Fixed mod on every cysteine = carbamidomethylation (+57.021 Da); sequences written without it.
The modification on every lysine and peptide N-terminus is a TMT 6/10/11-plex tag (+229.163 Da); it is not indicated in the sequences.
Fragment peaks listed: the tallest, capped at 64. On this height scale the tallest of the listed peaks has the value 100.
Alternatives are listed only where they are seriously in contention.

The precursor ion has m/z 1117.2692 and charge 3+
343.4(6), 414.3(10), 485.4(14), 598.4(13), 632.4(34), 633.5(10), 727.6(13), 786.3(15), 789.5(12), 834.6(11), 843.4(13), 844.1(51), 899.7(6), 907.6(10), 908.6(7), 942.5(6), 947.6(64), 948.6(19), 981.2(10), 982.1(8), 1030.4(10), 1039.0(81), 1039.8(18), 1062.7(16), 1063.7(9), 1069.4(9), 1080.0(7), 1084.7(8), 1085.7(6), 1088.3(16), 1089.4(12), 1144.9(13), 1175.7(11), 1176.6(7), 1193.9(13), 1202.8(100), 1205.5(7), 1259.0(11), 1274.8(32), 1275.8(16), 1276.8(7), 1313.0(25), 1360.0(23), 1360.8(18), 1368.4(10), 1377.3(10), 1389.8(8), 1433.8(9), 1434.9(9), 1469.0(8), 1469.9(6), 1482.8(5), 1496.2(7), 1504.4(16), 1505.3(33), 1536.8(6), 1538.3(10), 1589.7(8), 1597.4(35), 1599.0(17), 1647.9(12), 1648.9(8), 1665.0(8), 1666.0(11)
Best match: IAAIENTGTLKDQFDVIDLSDNEITR
Posterior probability: 0.99
PTMs: only the fixed ones; Error: +1.2 ppm; Matched intensity: 53%; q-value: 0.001; Species: Pelagomonas calceolata; Observed mass: 3348.786 Da
Peak annotations: 343.4 b1; 414.3 b2; 485.4 b3; 598.4 b4; 632.4 y5; 633.5 y5 13C; 727.6 b5; 786.3 b11++; 834.6 y7; 907.6 b13++; 942.5 b7; 947.6 y8; 948.6 y8 13C; 981.2 b14++; 1039.0 b15++; 1062.7 y9; 1063.7 y9 13C; 1069.4 y16++; 1088.3 b16++; 1144.9 b17++; 1175.7 y10; 1176.6 y10 13C; 1259.0 b19++; 1274.8 y11; 1275.8 y11 13C; 1360.0 b21++; 1389.8 y12; 1469.0 y24++; 1504.4 y25++; 1536.8 y13; 1538.3 b24++; 1647.9 y14-NH3; 1648.9 y14-NH3 13C; 1665.0 y14

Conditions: Taxonomy: Pelagomonas calceolata. Sample conditions: strain: CCMP1756; material: cells; medium: Aquil synthetic seawater; mixed conditions: iron replete, deplete and resupply at high and low light, day and night, plus pooled reference; fraction: 10. Proteolysis: trypsin. Instrument: LTQ Orbitrap Velos, CID. Fragment m/z values are accurate only to about 0.5.